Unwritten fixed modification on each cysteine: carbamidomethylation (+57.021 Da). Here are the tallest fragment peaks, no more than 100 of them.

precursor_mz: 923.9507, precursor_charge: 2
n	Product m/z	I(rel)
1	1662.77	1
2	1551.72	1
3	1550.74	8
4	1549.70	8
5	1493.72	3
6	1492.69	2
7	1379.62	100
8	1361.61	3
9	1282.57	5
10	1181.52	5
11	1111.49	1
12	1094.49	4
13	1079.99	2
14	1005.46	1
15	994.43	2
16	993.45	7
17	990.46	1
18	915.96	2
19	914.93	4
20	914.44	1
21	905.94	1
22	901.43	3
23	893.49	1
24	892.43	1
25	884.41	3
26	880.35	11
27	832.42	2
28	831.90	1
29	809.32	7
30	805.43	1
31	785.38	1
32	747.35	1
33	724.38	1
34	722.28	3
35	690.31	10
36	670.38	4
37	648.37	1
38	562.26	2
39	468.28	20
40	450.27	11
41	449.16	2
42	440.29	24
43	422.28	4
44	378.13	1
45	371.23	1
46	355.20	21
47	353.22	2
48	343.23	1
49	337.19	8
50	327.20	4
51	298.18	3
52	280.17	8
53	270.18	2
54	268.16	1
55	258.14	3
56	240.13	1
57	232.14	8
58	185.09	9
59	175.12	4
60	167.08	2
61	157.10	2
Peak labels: 157.10 a2 | 167.08 b2-H2O | 175.12 y1 | 185.09 b2 | 232.14 y2 | 240.13 internal SIG-H2O | 258.14 internal SIG | 268.16 internal GLP | 270.18 a3 | 280.17 b3-H2O | 298.18 b3 | 327.20 a4 | 337.19 b4-H2O | 355.20 b4 | 371.23 internal SIGL | 440.29 a5 | 450.27 b5-H2O | 468.28 b5 | 562.26 y5 | 648.37 b7-H2O | 690.31 y13++ | 722.28 y6 | 809.32 y7 | 831.90 y16++ | 880.35 y8 | 914.93 precursor-H2O++ | 993.45 y9 | 1094.49 y10 | 1181.52 y11 | 1282.57 y12 | 1361.61 y13-H2O | 1379.62 y13 | 1492.69 y14
Suggested sequence: PSIGLPTSTIASCSQDGR (confident)
Modified residues: only the fixed ones; Theoretical neutral mass: 1845.8891 Da; Intensity explained: 83%; Source protein: Protein SEC13 homolog (SEC13, P55735); Residues: 222-239; Protein's organism: Homo sapiens; Precursor neutral mass: 1845.887 Da; Residues whose order the peaks leave open: P1-S2, S14-D16

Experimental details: The sample material stems from Homo sapiens. Protein amino groups acetylated, ubiquitin removed by USP2 catalytic core, freed lysine amines chemically tagged; ubiquitinated peptides isolated by COFRADIC fractionation; LC-MS/MS on Q Exactive. Recorded for this sample: run type: fraction series; strain: Jurkat; material: cell lysate; extract: ubiquitinated peptides (COFRADIC enrichment); method: Q Exactive. Acquired with HCD fragmentation.